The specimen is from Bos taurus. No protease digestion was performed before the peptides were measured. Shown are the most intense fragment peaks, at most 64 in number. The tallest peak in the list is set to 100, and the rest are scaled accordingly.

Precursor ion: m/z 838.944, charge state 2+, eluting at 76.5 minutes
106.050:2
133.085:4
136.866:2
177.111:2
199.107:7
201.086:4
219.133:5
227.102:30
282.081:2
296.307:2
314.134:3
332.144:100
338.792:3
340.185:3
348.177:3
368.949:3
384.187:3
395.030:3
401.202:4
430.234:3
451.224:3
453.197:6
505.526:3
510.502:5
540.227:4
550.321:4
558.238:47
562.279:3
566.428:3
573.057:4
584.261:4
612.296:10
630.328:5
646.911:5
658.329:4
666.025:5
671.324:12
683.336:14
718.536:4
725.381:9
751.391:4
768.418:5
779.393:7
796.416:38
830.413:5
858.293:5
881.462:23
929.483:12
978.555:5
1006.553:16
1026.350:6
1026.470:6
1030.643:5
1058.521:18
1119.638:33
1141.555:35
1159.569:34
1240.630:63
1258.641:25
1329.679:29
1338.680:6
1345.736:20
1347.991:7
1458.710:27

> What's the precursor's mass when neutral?
Neutral mass: 1675.873 Da; formula: (m/z − 1.00728) × 2.

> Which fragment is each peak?
y1 +S at 106.050; y3 +PE at 332.144; y5 +PE at 558.238; y6 +L at 671.324; y8 +PI at 881.462; b4 at 384.187; b6 +AE at 584.261; b7 +V at 683.336; b8 +L at 796.416; b10 +PI at 1006.553; b11 +L at 1119.638; b13 +PE at 1345.736; y3-H2O at 314.134; y5-H2O at 540.227; b8-NH3 at 779.393; a8 at 768.418; a10 at 978.555; internal-PT at 199.107; internal-AE at 201.086; internal-PE at 227.102; internal-LPE at 340.185; internal-PEPE at 453.197; internal-PILPE at 550.321; internal-PTNAEV at 612.296

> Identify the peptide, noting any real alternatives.
APTNAEVLPILPEPES, 99%

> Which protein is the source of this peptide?
MAP kinase-activating death domain protein (MADD, A0AAA9S059), residues 406 to 421.

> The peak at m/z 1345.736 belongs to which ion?
It is b13 at m/z 1345.736: the first 13 residues (APTNAEVLPILPE), charge 1+.